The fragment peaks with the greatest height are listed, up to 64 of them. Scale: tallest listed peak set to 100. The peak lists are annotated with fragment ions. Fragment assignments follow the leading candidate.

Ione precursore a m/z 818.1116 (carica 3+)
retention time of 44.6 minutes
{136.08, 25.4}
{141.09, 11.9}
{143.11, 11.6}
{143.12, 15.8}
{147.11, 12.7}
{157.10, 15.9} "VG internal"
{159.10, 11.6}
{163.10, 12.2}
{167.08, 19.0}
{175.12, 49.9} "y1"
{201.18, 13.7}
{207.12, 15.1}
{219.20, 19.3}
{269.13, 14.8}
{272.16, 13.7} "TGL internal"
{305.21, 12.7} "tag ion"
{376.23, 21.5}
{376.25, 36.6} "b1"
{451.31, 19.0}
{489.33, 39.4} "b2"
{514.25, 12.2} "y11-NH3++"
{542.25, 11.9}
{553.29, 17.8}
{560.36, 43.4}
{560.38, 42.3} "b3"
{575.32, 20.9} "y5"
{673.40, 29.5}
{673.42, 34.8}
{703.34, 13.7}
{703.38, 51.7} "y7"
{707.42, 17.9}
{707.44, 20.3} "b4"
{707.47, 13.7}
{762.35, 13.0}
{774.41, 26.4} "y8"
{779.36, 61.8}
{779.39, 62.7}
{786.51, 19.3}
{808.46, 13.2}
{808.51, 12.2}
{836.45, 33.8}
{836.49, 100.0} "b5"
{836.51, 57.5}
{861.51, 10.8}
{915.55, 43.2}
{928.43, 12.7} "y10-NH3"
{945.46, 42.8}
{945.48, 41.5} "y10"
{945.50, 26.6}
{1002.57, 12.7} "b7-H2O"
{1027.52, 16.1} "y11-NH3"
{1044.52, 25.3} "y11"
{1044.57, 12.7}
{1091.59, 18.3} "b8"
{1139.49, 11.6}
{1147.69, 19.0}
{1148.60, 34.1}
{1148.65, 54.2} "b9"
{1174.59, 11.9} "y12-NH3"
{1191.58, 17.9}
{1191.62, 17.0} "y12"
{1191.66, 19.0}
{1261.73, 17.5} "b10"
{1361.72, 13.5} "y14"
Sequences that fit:
* [iTRAQ8plex]-ALAFEPSAGIFVGNAGATGLER (0.99)
Modifications: an iTRAQ 8-plex tag on the N-terminus | Calculated mass: 2451.3065 Da | Error: +2.6 ppm | Species: Felis catus

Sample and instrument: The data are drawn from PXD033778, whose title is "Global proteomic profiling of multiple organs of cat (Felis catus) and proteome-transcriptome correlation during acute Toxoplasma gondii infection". The biological source of the sample is Felis catus. Digest: trypsin. Run on TripleTOF 5600.